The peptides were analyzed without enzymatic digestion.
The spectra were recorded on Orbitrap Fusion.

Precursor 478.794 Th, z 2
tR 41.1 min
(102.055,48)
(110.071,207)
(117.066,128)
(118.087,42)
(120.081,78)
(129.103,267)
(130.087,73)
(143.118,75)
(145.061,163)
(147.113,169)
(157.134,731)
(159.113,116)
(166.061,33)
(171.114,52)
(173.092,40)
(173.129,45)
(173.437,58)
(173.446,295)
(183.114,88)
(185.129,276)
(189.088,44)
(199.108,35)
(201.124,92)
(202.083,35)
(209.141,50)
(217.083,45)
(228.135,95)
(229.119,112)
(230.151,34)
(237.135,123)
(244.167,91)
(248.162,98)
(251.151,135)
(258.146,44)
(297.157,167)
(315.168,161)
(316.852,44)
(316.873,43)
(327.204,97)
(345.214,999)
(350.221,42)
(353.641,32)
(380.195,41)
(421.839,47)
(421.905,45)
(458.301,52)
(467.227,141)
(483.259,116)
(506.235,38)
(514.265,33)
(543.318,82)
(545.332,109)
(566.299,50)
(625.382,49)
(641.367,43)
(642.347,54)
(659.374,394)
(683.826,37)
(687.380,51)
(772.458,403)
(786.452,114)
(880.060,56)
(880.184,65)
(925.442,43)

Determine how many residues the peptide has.
The peptide has 9 residues.

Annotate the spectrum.
m/z 147.113: y1+ +K
m/z 248.162: y2+ +T
m/z 345.214: y3+ +P
m/z 458.301: y4+ +L
m/z 545.332: y5+ +S
m/z 659.374: y6+ +N
m/z 772.458: y7+ +I
m/z 185.129: b2+ +AI
m/z 129.103: y1-H2O+
m/z 130.087: y1-NH3+
m/z 230.151: y2-H2O+
m/z 327.204: y3-H2O+
m/z 641.367: y6-H2O+
m/z 642.347: y6-NH3+
m/z 157.134: a2+
m/z 171.114: int(PT-CO)
m/z 173.129: int(SL-CO)
m/z 183.114: int(SL-H2O)
m/z 199.108: int(PT)
m/z 201.124: int(SL)
m/z 202.083: int(NS)
m/z 228.135: int(IN)
m/z 297.157: int(INS-H2O)
m/z 315.168: int(INS)

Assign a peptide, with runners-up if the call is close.
AIINSLPTK
Probability correct: 0.99

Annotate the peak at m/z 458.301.
m/z 458.301 is labelled y4+, which refers to the last 4 residues (LPTK), charge 1+.

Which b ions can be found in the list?
b2.

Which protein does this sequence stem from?
LINE-1 retrotransposable element ORF2 protein (O00370), residues 460 to 468.

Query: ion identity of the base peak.
m/z 345.214 is identified as y3+, representing the last 3 residues (PTK), charge 1+.